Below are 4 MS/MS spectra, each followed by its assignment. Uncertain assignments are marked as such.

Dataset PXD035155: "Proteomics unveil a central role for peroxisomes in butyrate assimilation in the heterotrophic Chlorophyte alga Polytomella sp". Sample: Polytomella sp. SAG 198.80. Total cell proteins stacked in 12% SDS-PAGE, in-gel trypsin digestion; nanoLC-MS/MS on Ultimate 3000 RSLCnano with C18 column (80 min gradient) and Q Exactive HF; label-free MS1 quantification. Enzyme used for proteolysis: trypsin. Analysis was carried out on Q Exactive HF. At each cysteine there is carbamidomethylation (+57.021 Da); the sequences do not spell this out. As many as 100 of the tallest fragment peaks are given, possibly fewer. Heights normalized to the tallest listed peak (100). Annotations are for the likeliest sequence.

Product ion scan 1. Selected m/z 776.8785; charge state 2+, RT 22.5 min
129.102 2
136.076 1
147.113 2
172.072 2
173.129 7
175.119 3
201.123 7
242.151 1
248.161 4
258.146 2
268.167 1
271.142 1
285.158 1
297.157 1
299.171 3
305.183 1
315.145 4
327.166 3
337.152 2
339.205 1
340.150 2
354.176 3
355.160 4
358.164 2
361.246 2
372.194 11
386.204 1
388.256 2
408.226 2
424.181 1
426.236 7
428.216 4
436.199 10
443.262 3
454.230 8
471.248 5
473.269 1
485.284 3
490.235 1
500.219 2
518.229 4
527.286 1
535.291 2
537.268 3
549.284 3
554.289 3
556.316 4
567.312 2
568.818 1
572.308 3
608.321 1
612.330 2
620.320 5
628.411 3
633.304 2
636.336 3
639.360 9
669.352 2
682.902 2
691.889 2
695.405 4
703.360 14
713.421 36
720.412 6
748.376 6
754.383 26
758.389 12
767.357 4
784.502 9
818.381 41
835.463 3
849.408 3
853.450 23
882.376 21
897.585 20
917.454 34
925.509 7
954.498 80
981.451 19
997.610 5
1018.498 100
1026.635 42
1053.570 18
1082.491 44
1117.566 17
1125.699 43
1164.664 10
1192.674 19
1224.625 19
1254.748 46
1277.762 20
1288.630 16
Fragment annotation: y1 (175.119), y4 (436.199), y5 (549.284), y6 (620.320), y7 (767.357), y8 (882.376), y9 (981.451), y10 (1082.491), b2 (201.123), b3 (258.146), b4 (372.194), b5 (471.248), b6 (572.308), b11 (1117.566), y5-CH4SO (485.284), y7-CH4SO (703.360), y8-CH4SO (818.381), y9-CH4SO (917.454), y10-CH4SO (1018.498), y13-CH4SO (1288.630), b4-H2O (354.176), b4-NH3 (355.160), b5-NH3 (454.230), b6-H2O (554.289), a2 (173.129), a5 (443.262)
Likeliest peptide: SLGNVTVDM(ox)AIGGM(ox)R
Confidence: secure
Alternatives: none
Modified residues: oxidation on M9 and oxidation on M14 | Elemental formula: C62H109N19O23S2 | Source protein: Citrate synthase (PPAR00522_LOCUS15355, A0A6U0X887)

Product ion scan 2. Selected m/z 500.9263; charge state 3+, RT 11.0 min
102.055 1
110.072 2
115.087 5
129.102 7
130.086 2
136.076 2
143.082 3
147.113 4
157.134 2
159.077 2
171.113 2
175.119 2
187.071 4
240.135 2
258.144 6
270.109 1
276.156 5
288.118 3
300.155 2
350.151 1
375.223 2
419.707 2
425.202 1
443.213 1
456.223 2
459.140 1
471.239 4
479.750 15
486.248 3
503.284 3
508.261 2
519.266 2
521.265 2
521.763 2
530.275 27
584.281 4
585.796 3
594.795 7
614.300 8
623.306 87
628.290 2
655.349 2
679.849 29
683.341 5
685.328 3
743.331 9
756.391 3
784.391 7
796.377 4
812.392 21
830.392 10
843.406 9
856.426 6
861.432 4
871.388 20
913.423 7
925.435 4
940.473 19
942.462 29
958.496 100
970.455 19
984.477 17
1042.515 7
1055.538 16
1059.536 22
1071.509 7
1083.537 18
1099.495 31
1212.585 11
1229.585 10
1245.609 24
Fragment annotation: y1 (147.113), y2 (276.156), y3 (375.223), y4 (503.284), y8 (958.496), y8++ (479.750), y9 (1059.536), y9++ (530.275), y10++ (594.795), y11 (1245.609), y11++ (623.306), y12++ (679.849), b2 (143.082), y1-H2O (129.102), y1-NH3 (130.086), y2-H2O (258.144), y8-NH3++ (471.239), y9-NH3 (1042.515), y9-H2O++ (521.265), y9-NH3++ (521.763), y10-H2O++ (585.796), y11-H2O++ (614.300), a2 (115.087), internal GE-CO (159.077), internal LG (171.113), internal GE (187.071), internal GET-H2O (270.109), internal GET (288.118), internal LGE (300.155), internal PSRD (456.223), internal PSRDQ (584.281), Imm-E (102.055)
Likeliest peptide: AALGETPSRDQVEK
Confidence: secure
Alternatives: none
Modified residues: none | Elemental formula: C62H105N19O24 | Source protein: Citrate synthase (PPAR00522_LOCUS15355, A0A6U0X887)

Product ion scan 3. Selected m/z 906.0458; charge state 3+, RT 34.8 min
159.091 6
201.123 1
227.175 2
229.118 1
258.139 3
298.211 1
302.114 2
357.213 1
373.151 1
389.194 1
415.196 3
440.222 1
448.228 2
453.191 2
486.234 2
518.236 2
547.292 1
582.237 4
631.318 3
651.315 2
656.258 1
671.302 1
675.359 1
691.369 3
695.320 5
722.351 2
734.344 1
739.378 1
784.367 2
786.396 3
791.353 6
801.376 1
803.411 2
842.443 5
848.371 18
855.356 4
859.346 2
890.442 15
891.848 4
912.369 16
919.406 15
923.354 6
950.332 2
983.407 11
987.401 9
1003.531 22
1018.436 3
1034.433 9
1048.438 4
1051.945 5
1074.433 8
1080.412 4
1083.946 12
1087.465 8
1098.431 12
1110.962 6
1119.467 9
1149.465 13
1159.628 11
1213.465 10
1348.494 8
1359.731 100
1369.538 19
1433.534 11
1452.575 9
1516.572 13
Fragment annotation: y3 (453.191), y4 (582.237), y5 (695.320), y6 (855.356), y7 (912.369), y8 (983.407), y9 (1098.431), y10 (1213.465), y12 (1433.534), y15++ (923.354), b2 (229.118), b3 (415.196), b4 (486.234), b6 (671.302), y3-CH4SO (389.194), y4-CH4SO (518.236), y5-CH4SO (631.318), y6-CH4SO (791.353), y7-CH4SO (848.371), y8-CH4SO (919.406), y9-CH4SO (1034.433), y9-H2O (1080.412), y10-CH4SO (1149.465), y13-CH4SO (1516.572), a2 (201.123), internal DWA (373.151), Imm-W (159.091)
Likeliest peptide: LDWAANLSHQM(ox)GYDDAGCIEM(ox)MR
Confidence: uncertain
Alternatives: LDWAANLSHQM(ox)GYDDAGCIEMM(ox)R, uncertain
Source protein: Citrate synthase (PPAR00522_LOCUS15355, A0A6U0X887)

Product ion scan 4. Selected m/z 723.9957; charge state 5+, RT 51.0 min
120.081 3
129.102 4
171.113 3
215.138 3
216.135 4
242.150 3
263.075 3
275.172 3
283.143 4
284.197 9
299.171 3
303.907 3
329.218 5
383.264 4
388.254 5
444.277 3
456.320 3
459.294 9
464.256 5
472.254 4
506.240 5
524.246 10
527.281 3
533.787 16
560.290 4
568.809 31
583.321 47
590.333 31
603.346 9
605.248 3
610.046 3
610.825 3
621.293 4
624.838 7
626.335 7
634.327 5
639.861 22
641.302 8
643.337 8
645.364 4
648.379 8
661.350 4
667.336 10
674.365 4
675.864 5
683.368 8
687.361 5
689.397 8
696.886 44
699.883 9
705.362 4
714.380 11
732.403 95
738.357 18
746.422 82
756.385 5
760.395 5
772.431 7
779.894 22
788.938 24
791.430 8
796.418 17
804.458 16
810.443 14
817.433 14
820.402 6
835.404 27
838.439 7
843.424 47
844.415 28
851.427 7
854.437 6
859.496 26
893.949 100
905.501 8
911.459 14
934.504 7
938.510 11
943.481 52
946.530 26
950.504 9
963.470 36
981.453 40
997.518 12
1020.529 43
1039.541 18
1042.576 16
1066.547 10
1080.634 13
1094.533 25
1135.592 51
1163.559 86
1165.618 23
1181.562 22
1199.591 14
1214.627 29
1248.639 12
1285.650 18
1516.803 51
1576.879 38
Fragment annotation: y2 (275.172), y3 (388.254), y4 (459.294), y5 (590.333), y6 (689.397), y7 (746.422), y8 (859.496), y9 (946.530), y14 (1516.803), y19++ (1020.529), b2 (216.135), b3 (329.218), b7 (791.430), b8 (938.510), b9++ (533.787), b10 (1165.618), b10++ (583.321), b11++ (639.861), b12++ (696.886), b13++ (732.403), b14 (1576.879), b14++ (788.938), y1-H2O (129.102), y10-NH3 (1042.576), b6-H2O (674.365), internal INA (299.171), internal PTSTH (524.246), internal PTSTHP (621.293), internal PEHVFQ (738.357), Imm-F (120.081)
Likeliest peptide: SKIPEHVFQVINALPTSTHPMTQLSIGVMALQK
Confidence: secure
Alternatives: none
Modified residues: none | Elemental formula: C162H267N43O46S2 | Source protein: Citrate synthase (PPAR00522_LOCUS15355, A0A6U0X887)